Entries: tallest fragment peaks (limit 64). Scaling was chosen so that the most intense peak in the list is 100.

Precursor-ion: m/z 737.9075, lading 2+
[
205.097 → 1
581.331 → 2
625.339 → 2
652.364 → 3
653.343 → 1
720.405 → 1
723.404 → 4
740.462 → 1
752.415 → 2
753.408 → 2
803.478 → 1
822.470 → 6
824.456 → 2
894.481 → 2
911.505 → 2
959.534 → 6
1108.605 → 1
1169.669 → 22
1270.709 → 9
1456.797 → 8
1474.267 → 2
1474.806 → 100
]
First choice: GFTPLHVAAK[hydroxyisobutyryl]YGK - 90%
Modified residues: hydroxyisobutyrylation on K10
Matched intensity: 88%
Bond coverage: 8 of 12
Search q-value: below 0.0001
Residues the ladder does not order: G1-F2, P4-L5, Y11-K13
Interpreted peaks: 205.10 (b2), 581.33 (y4), 652.36 (y5), 653.34 (b6), 723.40 (y6), 752.42 (b7), 822.47 (y7), 894.48 (b9), 959.53 (y8), 1108.61 (b10), 1169.67 (y10), 1270.71 (y11), 1474.81 (precursor)

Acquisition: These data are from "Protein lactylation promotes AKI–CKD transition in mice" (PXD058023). Biological source: Mus musculus. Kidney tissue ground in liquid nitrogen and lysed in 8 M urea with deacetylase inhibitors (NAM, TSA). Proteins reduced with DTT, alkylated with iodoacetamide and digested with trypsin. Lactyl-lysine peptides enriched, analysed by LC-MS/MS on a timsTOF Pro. For digestion, trypsin was used. The instrument used was timsTOF Pro. Processing: isotope clusters collapsed and converted to charge 1; other peaks left as measured.